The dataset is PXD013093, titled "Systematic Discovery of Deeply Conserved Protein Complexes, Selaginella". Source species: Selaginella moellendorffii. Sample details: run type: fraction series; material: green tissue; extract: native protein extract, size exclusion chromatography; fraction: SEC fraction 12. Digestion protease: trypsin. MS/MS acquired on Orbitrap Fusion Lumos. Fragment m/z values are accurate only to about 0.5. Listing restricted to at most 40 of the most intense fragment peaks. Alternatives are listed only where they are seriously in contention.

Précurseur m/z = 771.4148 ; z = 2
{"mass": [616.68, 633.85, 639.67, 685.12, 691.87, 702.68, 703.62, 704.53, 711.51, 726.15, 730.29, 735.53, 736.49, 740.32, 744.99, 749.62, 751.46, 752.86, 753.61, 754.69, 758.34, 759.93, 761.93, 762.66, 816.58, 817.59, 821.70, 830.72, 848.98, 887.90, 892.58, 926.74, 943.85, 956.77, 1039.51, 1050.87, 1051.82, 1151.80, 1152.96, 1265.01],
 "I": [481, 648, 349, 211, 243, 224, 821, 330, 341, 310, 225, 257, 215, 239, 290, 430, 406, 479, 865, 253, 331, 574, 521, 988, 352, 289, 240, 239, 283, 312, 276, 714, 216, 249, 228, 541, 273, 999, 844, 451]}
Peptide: NYITYAISLLQDK [very likely, 90%] or NYITYAISLIQDK [long shot, 10%]
Leucine and isoleucine cannot be told apart here.
Modified residues: none
Calculated monoisotopic mass: 1540.8137 Da
Error: +0.9 ppm
Bond coverage: 7 of 12
Observed mass: 1540.815 Da
Annotation, assuming the first:
616.68	y5+
703.62	y6+
816.58	y7+
887.90	y8+
1050.87	y9+
1151.80	y10+
1265.01	y11+
926.74	b8+
821.70	b7-H2O+
762.66	precursor-H2O++
704.53	y6+ isotope
1051.82	y9+ isotope